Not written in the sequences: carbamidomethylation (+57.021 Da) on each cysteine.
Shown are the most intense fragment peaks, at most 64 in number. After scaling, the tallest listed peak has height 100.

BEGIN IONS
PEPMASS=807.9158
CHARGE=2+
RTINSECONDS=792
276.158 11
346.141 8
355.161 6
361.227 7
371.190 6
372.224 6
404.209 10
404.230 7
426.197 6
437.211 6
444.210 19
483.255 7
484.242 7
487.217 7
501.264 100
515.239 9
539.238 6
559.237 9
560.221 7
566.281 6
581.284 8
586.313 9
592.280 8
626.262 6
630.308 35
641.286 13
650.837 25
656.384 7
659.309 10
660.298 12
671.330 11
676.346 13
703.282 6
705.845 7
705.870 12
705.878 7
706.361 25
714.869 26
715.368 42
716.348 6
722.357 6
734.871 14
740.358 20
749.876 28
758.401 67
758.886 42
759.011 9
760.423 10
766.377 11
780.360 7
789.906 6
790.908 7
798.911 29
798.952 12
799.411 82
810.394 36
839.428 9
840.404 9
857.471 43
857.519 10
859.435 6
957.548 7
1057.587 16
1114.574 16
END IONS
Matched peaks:
276.158 y2
404.209 y3
501.264 y4
630.308 y5
758.401 y6
857.471 y7
1057.587 y9
586.313 y10²⁺
650.837 y11²⁺
714.869 y12²⁺
444.210 b4
659.309 b6
1114.574 b10
734.871 b13²⁺
483.255 y4-H2O
484.242 y4-NH3
705.870 y12-H2O²⁺
706.361 y12-NH3²⁺
749.876 y13-NH3²⁺
426.197 b4-H2O
641.286 b6-H2O
740.358 b7-H2O
839.428 b8-H2O
840.404 b8-NH3
798.911 precursor-H2O²⁺
799.411 precursor-NH3²⁺
355.161 internal-EPQ
715.368 y12²⁺ iso1
Rank 1: VSQENTVVKEPQEK (0.99)
Elemental formula: C68H115N19O26
Matched intensity: 67%
Observed mass: 1613.817 Da
Residues the ladder does not order: V1-S2

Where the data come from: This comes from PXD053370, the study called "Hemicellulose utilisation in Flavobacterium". The material is from Flavobacterium sp. F52. Sample conditions: strain: DSM2064 (UW101); material: whole cells; medium: minimal A medium with glucose. Digested with trypsin. Measured on Orbitrap Fusion.